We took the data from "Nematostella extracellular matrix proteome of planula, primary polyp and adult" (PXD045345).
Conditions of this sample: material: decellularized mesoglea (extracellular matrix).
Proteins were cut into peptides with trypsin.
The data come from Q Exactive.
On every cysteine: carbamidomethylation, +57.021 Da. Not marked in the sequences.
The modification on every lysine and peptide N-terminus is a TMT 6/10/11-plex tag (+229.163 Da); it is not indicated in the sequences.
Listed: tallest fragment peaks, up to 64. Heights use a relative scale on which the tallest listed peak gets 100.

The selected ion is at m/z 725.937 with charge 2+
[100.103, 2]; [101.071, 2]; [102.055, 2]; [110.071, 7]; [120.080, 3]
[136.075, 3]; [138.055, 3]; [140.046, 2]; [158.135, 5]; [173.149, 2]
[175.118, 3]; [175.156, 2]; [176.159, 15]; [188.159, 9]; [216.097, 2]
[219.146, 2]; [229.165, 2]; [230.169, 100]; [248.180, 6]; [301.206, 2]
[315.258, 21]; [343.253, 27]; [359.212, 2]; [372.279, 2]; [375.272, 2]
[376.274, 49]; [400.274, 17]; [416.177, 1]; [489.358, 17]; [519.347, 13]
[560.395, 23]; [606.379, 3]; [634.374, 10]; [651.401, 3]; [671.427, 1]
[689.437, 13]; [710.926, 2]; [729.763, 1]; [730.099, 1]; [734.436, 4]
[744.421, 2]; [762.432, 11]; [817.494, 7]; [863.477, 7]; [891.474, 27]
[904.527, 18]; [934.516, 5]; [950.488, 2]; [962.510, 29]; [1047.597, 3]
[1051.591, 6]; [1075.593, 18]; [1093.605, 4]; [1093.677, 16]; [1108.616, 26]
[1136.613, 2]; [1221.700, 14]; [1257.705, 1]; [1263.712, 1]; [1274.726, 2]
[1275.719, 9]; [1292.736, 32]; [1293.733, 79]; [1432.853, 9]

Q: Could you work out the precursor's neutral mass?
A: 1449.859 Da, i.e. (m/z − 1.00728) × 2.

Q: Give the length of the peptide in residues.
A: 9 residues.

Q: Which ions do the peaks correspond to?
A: 376.274 y1 +K, 489.358 y2 +I, 560.395 y3 +A, 689.437 y4 +E, 817.494 y5 +Q, 904.527 y6 +S, 1051.591 y7 +F, 1108.616 y8 +G, 343.253 b1 +L, 400.274 b2 +G, 634.374 b4 +FS, 762.432 b5 +Q, 891.474 b6 +E, 962.510 b7 +A, 1075.593 b8 +I, 671.427 y4-H2O, 744.421 b5-H2O, 315.258 a1, 372.279 a2, 519.347 a3, 606.379 a4, 734.436 a5, 863.477 a6, 934.516 a7, 1047.597 a8, 216.097 SQ internal, 416.177 SQEA internal, 101.071 imm. Q, 102.055 imm. E, 120.080 imm. F, 230.169 cleaved tag

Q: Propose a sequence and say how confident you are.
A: LGFSQEAIK - 0.99